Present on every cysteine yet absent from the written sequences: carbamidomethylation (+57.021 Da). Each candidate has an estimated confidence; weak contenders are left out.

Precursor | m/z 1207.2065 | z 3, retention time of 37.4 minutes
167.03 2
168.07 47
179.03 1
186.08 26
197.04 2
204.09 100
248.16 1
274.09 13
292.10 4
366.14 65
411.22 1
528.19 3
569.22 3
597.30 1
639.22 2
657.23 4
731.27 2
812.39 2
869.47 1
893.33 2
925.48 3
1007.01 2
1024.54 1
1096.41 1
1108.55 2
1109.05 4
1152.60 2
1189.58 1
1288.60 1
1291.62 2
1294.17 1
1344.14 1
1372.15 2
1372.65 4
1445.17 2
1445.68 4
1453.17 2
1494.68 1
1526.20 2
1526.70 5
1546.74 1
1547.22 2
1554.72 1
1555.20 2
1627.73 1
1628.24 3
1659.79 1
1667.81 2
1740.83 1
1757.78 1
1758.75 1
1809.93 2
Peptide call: LNDTTLQVLNTWYTK, glycosylated (about 1810 Da of glycan, composition uncertain)
Chance of being right: 0.90
Fragment matches:
248.16 → y2
411.22 → y3
597.30 → y4
812.39 → y6
925.48 → y7
1024.54 → y8
1152.60 → y9
168.07 → HexNAc-2H2O oxonium
186.08 → HexNAc-H2O oxonium
204.09 → HexNAc oxonium
366.14 → HexHexNAc oxonium
528.19 → Hex2HexNAc oxonium
1007.01 → Y1++
1108.55 → Y2++
1189.58 → Y3++
1809.93 → Y0
1109.05 → Y2++ M+1

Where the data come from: Digestion of the proteins employed trypsin. Fragmentation used: HCD.